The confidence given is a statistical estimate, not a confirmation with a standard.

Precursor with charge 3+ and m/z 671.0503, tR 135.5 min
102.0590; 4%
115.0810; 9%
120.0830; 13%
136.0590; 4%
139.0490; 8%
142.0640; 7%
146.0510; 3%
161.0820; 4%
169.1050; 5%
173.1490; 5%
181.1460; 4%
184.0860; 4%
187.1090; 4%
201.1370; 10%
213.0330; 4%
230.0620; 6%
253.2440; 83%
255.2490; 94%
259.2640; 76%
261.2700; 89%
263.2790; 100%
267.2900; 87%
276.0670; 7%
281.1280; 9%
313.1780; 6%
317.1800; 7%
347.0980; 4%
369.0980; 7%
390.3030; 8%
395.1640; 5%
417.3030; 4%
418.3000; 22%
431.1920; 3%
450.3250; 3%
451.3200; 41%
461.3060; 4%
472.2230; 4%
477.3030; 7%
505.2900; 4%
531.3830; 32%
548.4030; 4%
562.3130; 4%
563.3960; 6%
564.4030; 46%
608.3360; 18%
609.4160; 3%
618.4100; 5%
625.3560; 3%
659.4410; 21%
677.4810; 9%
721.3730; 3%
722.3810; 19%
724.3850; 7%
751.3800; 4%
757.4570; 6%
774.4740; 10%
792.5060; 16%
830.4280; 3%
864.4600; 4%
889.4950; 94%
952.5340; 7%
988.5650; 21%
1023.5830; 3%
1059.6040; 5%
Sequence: (+304.21)-ILQDDVAC(+57.02)DIIK(+304.21)
Probability correct: 0.99
Alternative assignments: none in contention
Theoretical neutral mass: 2010.1317 Da
Share of listed intensity explained: 30%
Bonds covered: 11 of 11
Neutral mass: 2010.129 Da
Order not shown by the fragments: none
Annotated peaks:
889.4950 b5+
564.4030 y2+
451.3200 y1+
531.3830 b2+
418.3000 b1+
659.4410 b3+
988.5650 b6+
792.5060 y4+
774.4740 b4+
677.4810 y3+
390.3030 a1+
952.5340 y5+
1059.6040 b7+
1023.5830 y6+

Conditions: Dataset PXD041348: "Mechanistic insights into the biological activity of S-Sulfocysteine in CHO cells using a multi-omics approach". Derived from Cricetulus griseus. Sample details: run type: fraction series; strain: CHO-K1 GS; material: cells; extract: tryptic peptides, high pH reversed-phase fraction; fraction: fraction 2. The digest was prepared with trypsin. The instrument was timsTOF Pro.